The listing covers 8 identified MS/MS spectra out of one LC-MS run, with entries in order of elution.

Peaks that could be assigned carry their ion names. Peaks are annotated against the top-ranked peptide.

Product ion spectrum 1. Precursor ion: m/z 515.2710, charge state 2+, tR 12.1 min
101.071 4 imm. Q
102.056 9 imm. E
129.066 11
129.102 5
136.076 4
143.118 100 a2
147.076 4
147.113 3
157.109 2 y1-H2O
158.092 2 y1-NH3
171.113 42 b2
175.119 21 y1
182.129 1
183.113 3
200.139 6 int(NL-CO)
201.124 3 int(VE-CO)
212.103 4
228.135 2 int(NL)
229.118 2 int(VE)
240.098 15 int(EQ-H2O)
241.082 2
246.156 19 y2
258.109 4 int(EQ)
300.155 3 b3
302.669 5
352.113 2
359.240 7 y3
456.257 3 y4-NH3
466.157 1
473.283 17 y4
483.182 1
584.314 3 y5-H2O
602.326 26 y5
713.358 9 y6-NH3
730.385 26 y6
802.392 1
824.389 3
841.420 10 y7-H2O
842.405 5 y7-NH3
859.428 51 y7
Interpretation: AVEQENLAR
Confidence: confident, 98%

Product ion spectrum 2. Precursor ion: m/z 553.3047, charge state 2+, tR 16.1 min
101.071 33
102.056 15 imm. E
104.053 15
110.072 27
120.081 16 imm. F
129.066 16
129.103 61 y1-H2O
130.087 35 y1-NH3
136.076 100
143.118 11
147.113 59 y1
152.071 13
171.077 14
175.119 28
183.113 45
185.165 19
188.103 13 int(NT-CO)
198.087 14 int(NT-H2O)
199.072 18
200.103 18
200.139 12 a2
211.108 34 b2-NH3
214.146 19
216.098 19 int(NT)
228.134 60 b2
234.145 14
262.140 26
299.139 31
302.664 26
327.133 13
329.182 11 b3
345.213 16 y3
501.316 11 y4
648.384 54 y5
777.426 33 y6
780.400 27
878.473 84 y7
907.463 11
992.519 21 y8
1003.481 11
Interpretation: LNTEFRPTK
Confidence: confident, 99%

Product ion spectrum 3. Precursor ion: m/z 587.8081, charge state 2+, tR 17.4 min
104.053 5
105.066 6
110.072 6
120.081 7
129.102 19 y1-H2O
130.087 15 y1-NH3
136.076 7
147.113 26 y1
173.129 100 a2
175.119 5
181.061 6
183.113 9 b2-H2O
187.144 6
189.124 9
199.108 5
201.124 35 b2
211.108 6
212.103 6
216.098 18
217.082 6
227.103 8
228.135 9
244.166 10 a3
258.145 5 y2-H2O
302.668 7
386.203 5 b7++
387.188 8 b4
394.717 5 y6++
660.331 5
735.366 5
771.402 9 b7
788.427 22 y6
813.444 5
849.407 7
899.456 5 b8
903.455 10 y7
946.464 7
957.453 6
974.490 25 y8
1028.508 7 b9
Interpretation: SLADLRDQEK
Confidence: fairly confident, 95%

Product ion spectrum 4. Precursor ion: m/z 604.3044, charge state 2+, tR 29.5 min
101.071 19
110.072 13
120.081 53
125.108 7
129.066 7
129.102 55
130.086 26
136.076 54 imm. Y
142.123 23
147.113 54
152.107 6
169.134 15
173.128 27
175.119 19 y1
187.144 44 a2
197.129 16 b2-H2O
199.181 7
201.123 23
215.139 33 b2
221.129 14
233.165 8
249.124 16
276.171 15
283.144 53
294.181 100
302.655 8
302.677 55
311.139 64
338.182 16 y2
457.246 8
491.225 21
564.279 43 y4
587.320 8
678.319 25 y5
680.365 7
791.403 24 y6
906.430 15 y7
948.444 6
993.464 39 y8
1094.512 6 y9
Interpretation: LTSDLNPEYR
Confidence: confident, 99%

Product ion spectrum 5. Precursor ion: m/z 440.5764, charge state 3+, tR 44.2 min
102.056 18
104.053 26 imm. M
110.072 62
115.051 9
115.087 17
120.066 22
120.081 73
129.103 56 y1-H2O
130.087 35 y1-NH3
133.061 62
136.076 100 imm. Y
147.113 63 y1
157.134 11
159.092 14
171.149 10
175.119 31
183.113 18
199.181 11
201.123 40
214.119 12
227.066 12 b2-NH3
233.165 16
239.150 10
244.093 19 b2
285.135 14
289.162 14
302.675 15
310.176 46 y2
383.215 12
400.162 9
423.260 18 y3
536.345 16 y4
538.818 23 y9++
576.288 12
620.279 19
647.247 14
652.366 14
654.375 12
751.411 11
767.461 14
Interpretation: DQVRPGMLIYK
Confidence: fairly confident, 90%

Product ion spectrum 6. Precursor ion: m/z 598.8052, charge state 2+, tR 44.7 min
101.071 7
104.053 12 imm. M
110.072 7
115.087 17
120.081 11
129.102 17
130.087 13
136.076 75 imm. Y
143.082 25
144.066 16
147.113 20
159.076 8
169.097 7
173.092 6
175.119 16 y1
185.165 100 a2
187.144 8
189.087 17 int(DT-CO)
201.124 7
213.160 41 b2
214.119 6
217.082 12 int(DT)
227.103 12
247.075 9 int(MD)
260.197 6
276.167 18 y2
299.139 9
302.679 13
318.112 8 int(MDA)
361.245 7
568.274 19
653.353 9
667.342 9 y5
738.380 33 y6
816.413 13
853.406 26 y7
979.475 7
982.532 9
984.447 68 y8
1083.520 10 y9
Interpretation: IVMDAIYDTR
Confidence: confident, 98%

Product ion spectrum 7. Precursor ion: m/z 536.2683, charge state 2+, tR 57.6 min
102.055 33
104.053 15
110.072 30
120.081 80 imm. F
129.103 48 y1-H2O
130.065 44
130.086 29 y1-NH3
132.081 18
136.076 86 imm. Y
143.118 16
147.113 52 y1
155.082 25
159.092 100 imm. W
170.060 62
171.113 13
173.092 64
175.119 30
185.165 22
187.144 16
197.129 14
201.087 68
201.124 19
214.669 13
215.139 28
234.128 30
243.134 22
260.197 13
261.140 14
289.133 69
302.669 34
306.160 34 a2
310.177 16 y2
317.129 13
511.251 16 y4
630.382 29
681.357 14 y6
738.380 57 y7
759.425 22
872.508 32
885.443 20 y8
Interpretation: WFGGISNYK
Confidence: confident, 98%

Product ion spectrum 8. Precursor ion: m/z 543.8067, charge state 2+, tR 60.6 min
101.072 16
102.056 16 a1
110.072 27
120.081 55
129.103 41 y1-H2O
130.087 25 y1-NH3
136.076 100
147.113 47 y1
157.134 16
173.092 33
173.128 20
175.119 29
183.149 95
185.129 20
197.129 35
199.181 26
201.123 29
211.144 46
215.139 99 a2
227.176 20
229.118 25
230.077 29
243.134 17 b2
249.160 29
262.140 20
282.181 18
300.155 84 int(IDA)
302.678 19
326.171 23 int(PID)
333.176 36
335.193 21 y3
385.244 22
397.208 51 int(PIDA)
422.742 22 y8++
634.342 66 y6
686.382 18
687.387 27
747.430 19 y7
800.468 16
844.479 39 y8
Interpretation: ELPIDAITSK
Confidence: fairly confident, 90%

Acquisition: The sample: organism: mouse gut metagenome; material: faeces. enzyme=trypsin. Recorded with HCD fragmentation (instrument: Q Exactive HF).